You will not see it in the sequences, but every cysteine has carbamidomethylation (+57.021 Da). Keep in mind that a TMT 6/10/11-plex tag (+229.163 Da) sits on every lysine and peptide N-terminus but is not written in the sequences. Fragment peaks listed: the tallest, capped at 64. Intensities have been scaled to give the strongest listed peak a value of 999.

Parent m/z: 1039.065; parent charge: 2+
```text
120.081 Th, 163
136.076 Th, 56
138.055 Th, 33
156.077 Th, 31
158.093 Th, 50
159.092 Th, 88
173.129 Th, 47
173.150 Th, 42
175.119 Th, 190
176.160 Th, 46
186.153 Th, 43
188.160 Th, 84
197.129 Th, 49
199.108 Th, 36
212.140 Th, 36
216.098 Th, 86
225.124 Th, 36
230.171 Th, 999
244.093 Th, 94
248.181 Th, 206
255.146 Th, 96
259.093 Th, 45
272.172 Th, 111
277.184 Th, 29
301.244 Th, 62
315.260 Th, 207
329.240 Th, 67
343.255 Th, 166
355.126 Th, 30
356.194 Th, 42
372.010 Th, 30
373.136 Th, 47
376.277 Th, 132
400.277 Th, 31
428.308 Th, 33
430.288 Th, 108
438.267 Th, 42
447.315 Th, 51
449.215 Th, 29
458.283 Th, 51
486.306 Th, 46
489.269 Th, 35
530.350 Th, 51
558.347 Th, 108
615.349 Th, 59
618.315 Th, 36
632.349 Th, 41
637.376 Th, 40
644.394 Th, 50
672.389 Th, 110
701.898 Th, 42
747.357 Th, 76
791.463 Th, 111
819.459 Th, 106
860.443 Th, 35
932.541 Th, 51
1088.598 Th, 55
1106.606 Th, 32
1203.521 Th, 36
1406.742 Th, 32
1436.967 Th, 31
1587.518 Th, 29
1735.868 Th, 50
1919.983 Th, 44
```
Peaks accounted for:
120.081 → imm. F
158.093 → y1-NH3
175.119 → y1
230.171 → whole tag
255.146 → y2-NH3
272.172 → y2
315.260 → a1
343.255 → b1
355.126 → internal NEE-H2O
356.194 → y3-NH3
373.136 → internal NEE
430.288 → b2
486.306 → y4
530.350 → a3
558.347 → b3
615.349 → y5
644.394 → a4
672.389 → b4
791.463 → a5
819.459 → b5
932.541 → b6
1088.598 → b8-H2O
1106.606 → b8
Best candidate: ISQNFLSSINEEITPR
Estimated probability: 99%
Modifications: only the fixed ones
Chemical formula: C88[13C]4H150N23[15N]O30
Theoretical neutral mass: 2076.1054 Da
Explained intensity: 58%
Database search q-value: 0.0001
Protein match: Breakpoint cluster region protein (Bcr, Q6PAJ1)
Residues: 679-694
Taxon: Mus musculus
Precursor neutral mass: 2076.115 Da

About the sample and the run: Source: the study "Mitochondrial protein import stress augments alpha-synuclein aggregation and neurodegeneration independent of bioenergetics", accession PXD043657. Species: Mus musculus. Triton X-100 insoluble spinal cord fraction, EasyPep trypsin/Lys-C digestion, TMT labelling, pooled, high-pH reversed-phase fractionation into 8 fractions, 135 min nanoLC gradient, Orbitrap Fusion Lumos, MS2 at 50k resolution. Experimental condition: material: spinal cord, Triton X-100 insoluble fraction; extract: 0.5% Triton X-100 insoluble fraction. Proteolysis: trypsin. MS instrument: Orbitrap Fusion Lumos.